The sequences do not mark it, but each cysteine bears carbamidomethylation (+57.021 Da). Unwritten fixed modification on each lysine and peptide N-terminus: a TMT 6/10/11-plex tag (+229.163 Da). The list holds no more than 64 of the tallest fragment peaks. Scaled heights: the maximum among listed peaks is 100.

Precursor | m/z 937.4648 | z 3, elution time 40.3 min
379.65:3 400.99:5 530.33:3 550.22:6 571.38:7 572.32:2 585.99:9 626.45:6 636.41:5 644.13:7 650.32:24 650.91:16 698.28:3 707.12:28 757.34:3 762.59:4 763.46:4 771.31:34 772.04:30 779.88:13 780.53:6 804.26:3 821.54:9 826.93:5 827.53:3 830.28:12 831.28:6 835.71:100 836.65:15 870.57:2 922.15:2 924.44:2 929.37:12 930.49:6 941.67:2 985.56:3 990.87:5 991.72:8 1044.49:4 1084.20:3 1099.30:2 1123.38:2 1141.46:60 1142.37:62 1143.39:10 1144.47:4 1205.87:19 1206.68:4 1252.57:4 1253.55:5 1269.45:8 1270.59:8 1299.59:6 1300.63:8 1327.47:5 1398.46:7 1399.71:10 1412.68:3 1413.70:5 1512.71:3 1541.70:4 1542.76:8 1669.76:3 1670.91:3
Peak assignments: {"400.99": "y3", "550.22": "b7++", "585.99": "b8++", "644.13": "y5", "650.32": "b9++", "707.12": "b10++", "757.34": "b4", "771.31": "b11++", "830.28": "y6", "831.28": "y6 iso1", "835.71": "b12++", "929.37": "y7", "930.49": "y7 iso1", "985.56": "b6", "990.87": "b15++", "1044.49": "y8", "1123.38": "y9-H2O", "1141.46": "y9", "1205.87": "b18++", "1269.45": "y10", "1270.59": "y10 iso1", "1299.59": "b9", "1398.46": "y11", "1412.68": "b10", "1541.70": "b11", "1669.76": "b12", "1670.91": "b12 iso1"}
Assignment: ERLEEVNAELEQPDVWNEPER (confidence 99%)
Modified residues: only the fixed ones
Chemical formula: C118[13C]4H189N32[15N]O43
Share of listed intensity explained: 57%
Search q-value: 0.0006
Source protein: Peptide chain release factor 2 (prfB, P66024)
Organism: Escherichia coli
Neutral mass: 2809.373 Da

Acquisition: Sample organism: Escherichia coli. The sample: strain: DH5-alpha; material: cell lysate digest; medium: LB broth. Proteins were proteolysed with trypsin. The measurements used Orbitrap Fusion as the mass spectrometer and CID for fragmentation. MS2 resolution: low (0.5 m/z tolerance).